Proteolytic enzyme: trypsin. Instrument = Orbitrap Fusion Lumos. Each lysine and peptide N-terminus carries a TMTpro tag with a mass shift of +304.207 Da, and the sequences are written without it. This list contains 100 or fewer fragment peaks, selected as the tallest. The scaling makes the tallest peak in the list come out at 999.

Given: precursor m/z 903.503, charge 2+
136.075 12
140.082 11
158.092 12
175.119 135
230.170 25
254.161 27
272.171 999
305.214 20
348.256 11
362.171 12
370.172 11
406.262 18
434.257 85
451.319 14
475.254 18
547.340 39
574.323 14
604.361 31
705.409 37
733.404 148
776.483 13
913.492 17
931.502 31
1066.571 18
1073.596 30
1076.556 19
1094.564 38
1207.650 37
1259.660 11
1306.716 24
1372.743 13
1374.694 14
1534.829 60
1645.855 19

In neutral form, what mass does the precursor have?
Evaluating 2 × (m/z − 1.00728) gives 1804.991 Da.

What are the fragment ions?
y1 +R (175.12), y2 +P (272.17), y9 (1073.60), y11 +GE (1259.66), y12 +L (1372.74), b1 +E (434.26), b2 +L (547.34), b3 +G (604.36), b4 +E (733.40), b6 +PT (931.50), b7 +Y (1094.56), b8 +L (1207.65), b9 +V (1306.72), b11 +ID (1534.83), y1-NH3 (158.09), y2-H2O (254.16), y3-NH3 (370.17), b6-H2O (913.49), b7-H2O (1076.56), a1 (406.26), a4 (705.41), a7 (1066.57), int(PTY) (362.17), int(PTYL) (475.25), int(PTYLV) (574.32), imm. Y (136.08), cleaved tag (305.21)

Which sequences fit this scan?
* ELGEPTYLVIDPR (prob. 99%)

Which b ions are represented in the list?
b1, b2, b3, b4, b6, b7, b8, b9 and b11.

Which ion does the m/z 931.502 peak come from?
Identity of m/z 931.502: b6 - the first 6 residues (ELGEPT), charge 1+.

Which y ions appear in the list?
y1, y2, y9, y11 and y12.

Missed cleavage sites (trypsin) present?
There are none.